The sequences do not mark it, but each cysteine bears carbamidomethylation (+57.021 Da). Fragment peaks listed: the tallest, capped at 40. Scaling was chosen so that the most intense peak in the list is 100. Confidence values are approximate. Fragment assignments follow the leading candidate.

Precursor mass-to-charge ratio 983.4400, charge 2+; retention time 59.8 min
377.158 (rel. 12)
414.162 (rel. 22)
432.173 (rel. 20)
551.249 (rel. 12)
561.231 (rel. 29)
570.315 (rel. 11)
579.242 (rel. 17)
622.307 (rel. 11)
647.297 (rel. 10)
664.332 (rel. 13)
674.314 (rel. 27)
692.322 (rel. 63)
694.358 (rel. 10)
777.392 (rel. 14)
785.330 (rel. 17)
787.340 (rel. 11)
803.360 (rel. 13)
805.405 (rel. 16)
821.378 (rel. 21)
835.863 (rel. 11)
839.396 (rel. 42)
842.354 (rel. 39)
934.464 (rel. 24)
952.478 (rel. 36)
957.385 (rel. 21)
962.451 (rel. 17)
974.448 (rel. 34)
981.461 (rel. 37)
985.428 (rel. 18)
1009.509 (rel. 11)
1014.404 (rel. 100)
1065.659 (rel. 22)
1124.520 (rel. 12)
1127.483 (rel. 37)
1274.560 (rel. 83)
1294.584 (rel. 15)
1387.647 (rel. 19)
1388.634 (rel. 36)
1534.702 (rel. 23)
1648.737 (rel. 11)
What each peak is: 414.162 b4-18; 432.173 b4; 551.249 a5; 561.231 b5-18; 579.242 b5; 664.332 a6; 674.314 b6-18; 692.322 b6; 785.330 y7; 821.378 b7-18; 839.396 b7; 842.354 y8; 934.464 b8-18; 952.478 b8; 957.385 y9; 974.448 precursor-18^2; 1009.509 b9; 1014.404 y10; 1124.520 b10; 1127.483 y11; 1274.560 y12; 1387.647 y13; 1534.702 y14
Leading candidate: SDQTFLFLGDGYSSEDGK (0.90)
Modified residues: none
Chemical formula: C86H124N20O33
Matched intensity: 72%
Protein: (thale cress) hypothetical protein (At3g04470, A0A384KM82)

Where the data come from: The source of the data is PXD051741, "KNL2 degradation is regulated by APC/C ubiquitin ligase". The sample analysed here came from Arabidopsis thaliana. The sample: extract: IgG bead affinity purification, in-gel tryptic digest. Proteins were proteolysed with trypsin. The spectra were recorded on maXis.